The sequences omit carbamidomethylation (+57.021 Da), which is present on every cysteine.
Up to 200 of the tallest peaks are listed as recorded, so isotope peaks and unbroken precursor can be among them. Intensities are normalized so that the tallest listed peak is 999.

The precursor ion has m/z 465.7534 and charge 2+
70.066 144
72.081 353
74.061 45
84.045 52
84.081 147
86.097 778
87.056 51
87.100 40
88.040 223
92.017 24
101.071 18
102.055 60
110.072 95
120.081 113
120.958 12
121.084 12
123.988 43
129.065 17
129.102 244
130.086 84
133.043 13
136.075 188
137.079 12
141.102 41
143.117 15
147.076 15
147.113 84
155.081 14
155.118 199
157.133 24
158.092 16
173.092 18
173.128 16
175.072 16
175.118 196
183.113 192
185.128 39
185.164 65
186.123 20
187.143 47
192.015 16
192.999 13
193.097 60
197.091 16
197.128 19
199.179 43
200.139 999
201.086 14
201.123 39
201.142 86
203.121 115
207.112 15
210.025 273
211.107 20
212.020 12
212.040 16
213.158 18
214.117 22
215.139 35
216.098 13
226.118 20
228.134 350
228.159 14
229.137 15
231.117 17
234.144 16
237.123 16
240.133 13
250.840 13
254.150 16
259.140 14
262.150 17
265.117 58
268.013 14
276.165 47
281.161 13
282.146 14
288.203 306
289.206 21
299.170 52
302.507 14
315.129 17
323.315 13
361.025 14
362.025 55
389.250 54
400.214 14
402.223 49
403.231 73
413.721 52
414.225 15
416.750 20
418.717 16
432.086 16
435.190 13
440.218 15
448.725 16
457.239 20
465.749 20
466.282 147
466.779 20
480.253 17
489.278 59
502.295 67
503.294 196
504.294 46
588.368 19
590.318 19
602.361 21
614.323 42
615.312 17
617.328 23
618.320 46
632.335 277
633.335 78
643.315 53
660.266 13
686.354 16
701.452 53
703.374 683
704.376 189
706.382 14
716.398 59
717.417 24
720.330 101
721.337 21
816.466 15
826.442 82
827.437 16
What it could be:
  NLAENITR (99%)
PTMs: none | Bonds covered: 6 of 7
Annotated peaks: 74.061 (T immonium) | 84.045 (E-18 immonium) | 86.097 (L/I immonium) | 87.056 (a1) | 87.100 (L/I immonium iso1) | 102.055 (E immonium) | 157.133 (int. LA-28) | 158.092 (y1-17) | 173.092 (int. AE-28) | 175.118 (y1) | 185.128 (int. LA) | 187.143 (int. IT-28) | 197.128 (int. IT-18) | 200.139 (a2) | 201.086 (int. AE) | 201.142 (a2 iso1) | 211.107 (b2-17) | 215.139 (int. IT) | 228.134 (b2) | 229.137 (b2 iso1) | 259.140 (y2-17) | 276.165 (y2) | 281.161 (b3-18) | 282.146 (b3-17) | 299.170 (b3) | 315.129 (int. AEN) | 389.250 (y3) | 400.214 (y7-17(2+)) | 457.239 (parent-17(2+)) | 465.749 (parent(2+)) | 503.294 (y4) | 504.294 (y4 iso1) | 614.323 (y5-18) | 615.312 (y5-17) | 632.335 (y5) | 633.335 (y5 iso1) | 703.374 (y6) | 704.376 (y6 iso1)

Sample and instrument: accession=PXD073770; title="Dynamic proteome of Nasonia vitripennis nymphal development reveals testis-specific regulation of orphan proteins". The origin of the sample is Nasonia vitripennis. Proteolysis was carried out with trypsin. Acquisition instrument: Q Exactive HF.